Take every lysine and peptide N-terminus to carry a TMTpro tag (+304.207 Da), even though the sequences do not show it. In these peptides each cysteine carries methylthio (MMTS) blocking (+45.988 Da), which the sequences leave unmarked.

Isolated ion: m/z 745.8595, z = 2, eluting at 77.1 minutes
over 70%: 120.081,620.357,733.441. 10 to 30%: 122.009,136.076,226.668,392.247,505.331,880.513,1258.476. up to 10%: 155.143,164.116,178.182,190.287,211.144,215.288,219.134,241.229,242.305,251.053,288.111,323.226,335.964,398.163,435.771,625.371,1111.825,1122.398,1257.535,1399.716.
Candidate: SLDLFNCEVT 99%
Mods: only the fixed ones | Molecular formula: C58[13C]7H104N12[15N]2O21S2 | Calculated mass: 1489.7117 Da | Precursor error: -4.9 ppm | Share of listed intensity explained: 60% | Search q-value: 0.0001 | Observed mass: 1489.704 Da | Termini: one end was not made by the enzyme | Order not fixed by the main ion series: N6-E8, V9-T10
Explained peaks: 120.081 = Imm-F; 219.134 = y2; 392.247 = b1; 505.331 = b2; 620.357 = b3; 733.441 = b4; 880.513 = b5

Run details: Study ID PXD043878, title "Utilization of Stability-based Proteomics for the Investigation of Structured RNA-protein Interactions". Biological source: Homo sapiens. Sample details: strain: LNCaP; material: nuclear lysate. Protein cleavage by trypsin. Note that the data were acquired on Orbitrap Exploris 480 with HCD fragmentation.